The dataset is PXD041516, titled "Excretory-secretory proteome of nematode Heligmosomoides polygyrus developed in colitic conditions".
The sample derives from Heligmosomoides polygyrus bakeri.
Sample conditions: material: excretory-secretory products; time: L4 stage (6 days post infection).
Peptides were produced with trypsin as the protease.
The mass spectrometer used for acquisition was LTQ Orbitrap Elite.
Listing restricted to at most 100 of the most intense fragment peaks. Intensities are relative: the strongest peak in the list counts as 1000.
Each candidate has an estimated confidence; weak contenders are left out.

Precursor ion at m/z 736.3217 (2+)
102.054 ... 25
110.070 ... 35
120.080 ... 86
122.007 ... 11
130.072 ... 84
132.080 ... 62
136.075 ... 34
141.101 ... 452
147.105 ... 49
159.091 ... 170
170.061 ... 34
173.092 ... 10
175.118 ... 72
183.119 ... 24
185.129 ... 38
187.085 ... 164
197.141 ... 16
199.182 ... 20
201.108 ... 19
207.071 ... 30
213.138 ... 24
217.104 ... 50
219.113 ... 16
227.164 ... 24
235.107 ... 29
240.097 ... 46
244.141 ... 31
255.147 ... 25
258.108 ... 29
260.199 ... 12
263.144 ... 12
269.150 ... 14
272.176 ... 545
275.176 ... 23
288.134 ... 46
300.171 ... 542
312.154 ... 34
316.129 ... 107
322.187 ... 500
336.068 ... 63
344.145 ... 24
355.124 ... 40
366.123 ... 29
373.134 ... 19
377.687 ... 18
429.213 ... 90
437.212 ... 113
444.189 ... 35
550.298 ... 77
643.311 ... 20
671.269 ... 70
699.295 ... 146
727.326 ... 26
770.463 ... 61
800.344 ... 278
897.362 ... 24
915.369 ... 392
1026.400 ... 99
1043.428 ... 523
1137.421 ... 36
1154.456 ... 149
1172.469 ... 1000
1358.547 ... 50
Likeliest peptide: LWEQDTC(mmts)IDFR
Match probability: 0.99
PTMs: methylthio (MMTS) blocking on C7
Chemical formula: C64H94N16O20S2
Monoisotopic mass: 1470.6272 Da
Cleavages seen: 10 of 10
Precursor neutral mass: 1470.629 Da
Fragment assignments: 175.12 = y_1; 322.19 = y_2; 437.21 = y_3; 550.30 = y_4; 699.30 = y_5; 800.34 = y_6; 915.37 = y_7; 1043.43 = y_8; 1172.47 = y_9; 1358.55 = y_10; 300.17 = b_2; 429.21 = b_3; 897.36 = y_7-H2O; 1026.40 = y_8-NH3; 1154.46 = y_9-H2O; 671.27 = y_10-NH3²⁺; 272.18 = a_2; 240.10 = int(EQ-H2O); 258.11 = int(EQ); 288.13 = int(WE-CO); 316.13 = int(WE); 355.12 = int(EQD-H2O); 373.13 = int(EQD); 444.19 = int(WEQ); 102.05 = immonium E; 120.08 = immonium F; 159.09 = immonium W